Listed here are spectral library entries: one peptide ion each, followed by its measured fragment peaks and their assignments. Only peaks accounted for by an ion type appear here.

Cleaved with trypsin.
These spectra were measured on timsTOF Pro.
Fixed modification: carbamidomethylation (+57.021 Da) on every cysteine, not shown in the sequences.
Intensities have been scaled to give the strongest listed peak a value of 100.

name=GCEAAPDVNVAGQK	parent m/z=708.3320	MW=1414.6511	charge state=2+
mz	I(rel) (%)	annotation
218.059	5	b2
258.146	4	y2-NH3
332.190	5	y3
347.100	7	b3
361.114	3	CEA internal
403.233	6	y4
418.131	6	b4
461.177	9	a5
464.251	3	y9²⁺
489.179	5	b5
499.766	5	y10²⁺
596.302	5	PDVNVA internal
616.340	7	y6
699.317	6	prec-H2O²⁺
715.403	6	y7
927.486	100	y9
998.521	32	y10
1069.565	12	y11
1198.601	9	y12
$$$$
Estimated confidence: 0.99